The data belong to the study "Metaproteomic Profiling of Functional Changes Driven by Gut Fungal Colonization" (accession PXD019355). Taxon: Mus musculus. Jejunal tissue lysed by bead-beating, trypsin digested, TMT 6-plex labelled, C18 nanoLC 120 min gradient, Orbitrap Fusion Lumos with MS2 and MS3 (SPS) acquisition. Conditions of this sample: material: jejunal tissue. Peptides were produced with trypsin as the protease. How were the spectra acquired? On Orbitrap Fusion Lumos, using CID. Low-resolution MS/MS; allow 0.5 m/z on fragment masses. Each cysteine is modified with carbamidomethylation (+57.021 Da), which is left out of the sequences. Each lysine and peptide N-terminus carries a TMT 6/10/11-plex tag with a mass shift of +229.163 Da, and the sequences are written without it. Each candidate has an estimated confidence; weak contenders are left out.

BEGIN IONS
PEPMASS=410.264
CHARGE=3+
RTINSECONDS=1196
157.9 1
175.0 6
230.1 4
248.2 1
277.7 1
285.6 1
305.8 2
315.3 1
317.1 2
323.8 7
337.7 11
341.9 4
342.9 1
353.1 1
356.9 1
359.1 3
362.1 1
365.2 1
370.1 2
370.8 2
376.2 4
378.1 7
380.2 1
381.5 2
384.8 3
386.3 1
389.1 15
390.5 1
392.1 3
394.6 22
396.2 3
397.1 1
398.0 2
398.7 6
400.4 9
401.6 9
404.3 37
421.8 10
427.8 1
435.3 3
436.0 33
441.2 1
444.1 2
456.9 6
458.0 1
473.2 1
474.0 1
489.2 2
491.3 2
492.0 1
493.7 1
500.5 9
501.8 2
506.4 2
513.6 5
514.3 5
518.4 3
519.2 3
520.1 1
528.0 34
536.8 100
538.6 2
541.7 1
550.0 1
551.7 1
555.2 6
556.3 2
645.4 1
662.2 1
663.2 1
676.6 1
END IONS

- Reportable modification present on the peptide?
  None.

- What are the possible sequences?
  SKPVPSR, probable, 85%; alternatively anything else, outside chance, 15%

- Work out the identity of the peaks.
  {"y(1)": 175.0, "y(3)": 359.1, "y(5)": 555.2, "y(6)++": 456.9, "b(2)++": 337.7, "b(4)++": 436.0, "b(6)++": 528.0, "p-H2O+++": 404.3, "y(5) 13C": 556.3}

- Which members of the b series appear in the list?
  b2, b4 and b6.

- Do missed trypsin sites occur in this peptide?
  Missed sites: 0.